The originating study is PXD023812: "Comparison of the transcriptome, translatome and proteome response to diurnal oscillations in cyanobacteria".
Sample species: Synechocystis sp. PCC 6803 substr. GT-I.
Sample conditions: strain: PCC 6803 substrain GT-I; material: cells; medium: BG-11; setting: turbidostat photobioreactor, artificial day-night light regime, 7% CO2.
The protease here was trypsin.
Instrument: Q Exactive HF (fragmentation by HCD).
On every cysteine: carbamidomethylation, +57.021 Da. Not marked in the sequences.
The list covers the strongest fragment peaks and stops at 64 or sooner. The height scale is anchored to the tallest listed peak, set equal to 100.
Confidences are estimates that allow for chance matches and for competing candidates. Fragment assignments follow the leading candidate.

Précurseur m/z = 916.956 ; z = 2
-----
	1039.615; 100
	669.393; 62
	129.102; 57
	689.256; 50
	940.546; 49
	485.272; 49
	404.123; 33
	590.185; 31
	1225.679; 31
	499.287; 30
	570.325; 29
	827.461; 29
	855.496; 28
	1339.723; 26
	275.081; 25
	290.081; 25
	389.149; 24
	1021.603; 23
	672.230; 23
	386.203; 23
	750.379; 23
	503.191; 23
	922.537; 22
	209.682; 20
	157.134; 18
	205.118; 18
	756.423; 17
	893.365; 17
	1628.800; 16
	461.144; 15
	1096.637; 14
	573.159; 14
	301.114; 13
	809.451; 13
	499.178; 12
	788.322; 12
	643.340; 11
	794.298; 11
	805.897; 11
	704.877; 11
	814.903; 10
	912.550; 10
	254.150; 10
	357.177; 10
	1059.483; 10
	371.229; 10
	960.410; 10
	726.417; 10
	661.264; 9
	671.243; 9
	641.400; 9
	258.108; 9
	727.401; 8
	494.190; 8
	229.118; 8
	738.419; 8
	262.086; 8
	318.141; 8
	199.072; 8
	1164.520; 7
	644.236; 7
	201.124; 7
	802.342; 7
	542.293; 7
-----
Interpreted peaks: y2 = 205.118 | y4 = 494.190 | y7 = 794.298 | y8 = 893.365 | y11 = 1164.520 | b5 = 499.287 | b6 = 570.325 | b7 = 669.393 | b8 = 726.417 | b9 = 827.461 | b10 = 940.546 | b11 = 1039.615 | b12 = 1096.637 | b13 = 1225.679 | b14 = 1339.723 | b15^2 = 750.379 | b16 = 1628.800 | b16^2 = 814.903 | b9-H2O = 809.451 | b10-H2O = 922.537 | b11-H2O = 1021.603 | b16-H2O^2 = 805.897 | a2 = 157.134 | a7 = 641.400 | a10 = 912.550 | int EV-CO = 201.124 | int EV = 229.118 | int GEA = 258.108 | int CE-CO = 262.086 | int NC = 275.081 | int CE = 290.081 | int GEN = 301.114 | int GEAV = 357.177 | int VGTL = 371.229 | int KGEA = 386.203 | int CEV = 389.149 | int ENC = 404.123 | int GENC = 461.144 | int NCEV = 503.191
Call: AIKGEAVGTLVGENCEVS, probability 99%
Intensity explained: 65%
Backbone bonds with an ion: 12 of 17
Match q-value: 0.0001
Protein: Uridylate kinase (pyrH, P74457)
Protein positions: 243-260
Order not shown by the fragments: A1-E5, V17-S18